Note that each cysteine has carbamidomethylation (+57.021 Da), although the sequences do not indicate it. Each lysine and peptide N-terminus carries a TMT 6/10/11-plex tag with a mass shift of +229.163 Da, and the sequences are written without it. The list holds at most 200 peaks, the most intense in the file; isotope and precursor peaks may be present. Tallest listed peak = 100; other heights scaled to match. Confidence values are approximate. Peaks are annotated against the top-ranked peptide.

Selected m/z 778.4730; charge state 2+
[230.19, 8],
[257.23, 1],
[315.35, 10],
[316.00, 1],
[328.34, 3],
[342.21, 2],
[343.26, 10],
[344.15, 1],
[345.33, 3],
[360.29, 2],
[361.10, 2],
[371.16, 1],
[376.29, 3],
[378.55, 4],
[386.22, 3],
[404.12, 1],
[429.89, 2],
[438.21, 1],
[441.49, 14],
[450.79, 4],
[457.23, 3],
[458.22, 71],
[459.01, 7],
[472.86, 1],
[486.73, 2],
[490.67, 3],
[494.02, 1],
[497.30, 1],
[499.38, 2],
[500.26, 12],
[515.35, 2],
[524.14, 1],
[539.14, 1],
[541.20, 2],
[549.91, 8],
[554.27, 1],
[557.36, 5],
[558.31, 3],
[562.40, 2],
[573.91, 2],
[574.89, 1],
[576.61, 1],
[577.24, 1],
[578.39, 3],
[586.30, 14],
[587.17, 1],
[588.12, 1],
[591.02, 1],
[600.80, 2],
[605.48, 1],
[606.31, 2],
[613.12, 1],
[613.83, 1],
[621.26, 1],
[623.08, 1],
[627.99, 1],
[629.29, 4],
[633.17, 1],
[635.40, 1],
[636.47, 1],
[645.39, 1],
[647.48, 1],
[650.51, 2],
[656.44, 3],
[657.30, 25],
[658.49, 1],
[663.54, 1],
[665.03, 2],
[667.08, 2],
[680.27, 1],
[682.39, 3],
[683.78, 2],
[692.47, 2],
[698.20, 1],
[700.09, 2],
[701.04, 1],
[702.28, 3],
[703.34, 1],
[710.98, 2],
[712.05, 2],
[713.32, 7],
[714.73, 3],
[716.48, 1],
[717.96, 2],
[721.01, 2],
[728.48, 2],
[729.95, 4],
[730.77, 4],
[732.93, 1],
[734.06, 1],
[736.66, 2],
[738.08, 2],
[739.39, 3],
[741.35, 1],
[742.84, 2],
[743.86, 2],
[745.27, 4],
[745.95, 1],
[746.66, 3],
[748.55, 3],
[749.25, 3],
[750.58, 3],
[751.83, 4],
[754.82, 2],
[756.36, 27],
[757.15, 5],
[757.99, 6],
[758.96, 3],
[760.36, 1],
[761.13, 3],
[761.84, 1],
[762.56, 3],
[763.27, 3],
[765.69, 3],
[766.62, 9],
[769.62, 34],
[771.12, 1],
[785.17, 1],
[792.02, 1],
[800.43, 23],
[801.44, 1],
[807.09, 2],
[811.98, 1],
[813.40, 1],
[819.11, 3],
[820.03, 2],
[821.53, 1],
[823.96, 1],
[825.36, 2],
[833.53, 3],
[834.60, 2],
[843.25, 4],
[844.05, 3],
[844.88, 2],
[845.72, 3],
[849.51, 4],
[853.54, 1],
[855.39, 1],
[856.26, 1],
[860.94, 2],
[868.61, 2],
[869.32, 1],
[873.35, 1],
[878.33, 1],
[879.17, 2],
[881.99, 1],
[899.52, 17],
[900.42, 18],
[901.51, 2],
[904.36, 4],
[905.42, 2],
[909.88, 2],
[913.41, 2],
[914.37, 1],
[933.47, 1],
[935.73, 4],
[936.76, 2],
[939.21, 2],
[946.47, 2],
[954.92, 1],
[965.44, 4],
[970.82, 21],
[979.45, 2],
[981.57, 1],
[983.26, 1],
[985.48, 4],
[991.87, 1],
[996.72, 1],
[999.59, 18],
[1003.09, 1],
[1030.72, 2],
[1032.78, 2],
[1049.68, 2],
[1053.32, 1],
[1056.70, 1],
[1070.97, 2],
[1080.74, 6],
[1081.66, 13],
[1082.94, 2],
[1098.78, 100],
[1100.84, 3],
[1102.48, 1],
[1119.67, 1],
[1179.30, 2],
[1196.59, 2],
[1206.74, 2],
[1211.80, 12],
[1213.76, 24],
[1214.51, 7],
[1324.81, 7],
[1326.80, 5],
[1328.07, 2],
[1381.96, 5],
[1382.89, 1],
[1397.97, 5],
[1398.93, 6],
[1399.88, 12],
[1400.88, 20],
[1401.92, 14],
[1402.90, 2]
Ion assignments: 345.33 = y3 +LGR | 557.36 = y5 +VL | 656.44 = y6 +V | 713.32 = y7 +G | 800.43 = y8 +S | 899.52 = y9 +V | 970.82 = y10 +A | 1098.78 = y11 +Q | 549.91 = y11^2+ | 1213.76 = y12 +D | 343.26 = b1 +L | 586.30 = b3 +DQ | 657.30 = b4 +A | 756.36 = b5 +V | 900.42 = b7 +SG | 999.59 = b8 +V | 1211.80 = b10 +VL | 1324.81 = b11 +L | 1381.96 = b12 +G | 739.39 = b5-NH3 | 315.35 = a1 | 629.29 = a4 | 728.48 = a5 | 458.22 = y4 or b2 | 1081.66 = b9-NH3 or y11-NH3 | 769.62 = precursor-H2O^2+ | 587.17 = b3 iso1 | 658.49 = b4 iso1 | 801.44 = y8 iso1 | 901.51 = b7 iso1 | 1382.89 = b12 iso1
Proposed sequence: LDQAVSGVVLLGR - 99%
Modifications: only the fixed ones | Chemical formula: C66[13C]4H123N18[15N]O20 | Theoretical neutral mass: 1554.9296 Da | Intensity explained: 53% | Bond coverage: 11 of 12 | Source protein: RNA pseudouridine synthase 7 (PAPYR_5402, A0ABQ8UN11) | Taxon: Paratrimastix pyriformis | Neutral mass: 1554.931 Da

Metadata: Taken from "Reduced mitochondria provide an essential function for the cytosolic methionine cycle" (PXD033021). Origin (species): Paratrimastix pyriformis. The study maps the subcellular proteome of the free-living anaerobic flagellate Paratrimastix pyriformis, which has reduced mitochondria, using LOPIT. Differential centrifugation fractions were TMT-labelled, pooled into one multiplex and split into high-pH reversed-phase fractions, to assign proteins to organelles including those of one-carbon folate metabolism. Sample details: material: cells; tmt channels: differential centrifugation subcellular fractions (LOPIT). Enzymatic digestion was performed using trypsin. Setup: Orbitrap Fusion, CID. Fragment masses are of low resolution, good to about 0.5 m/z.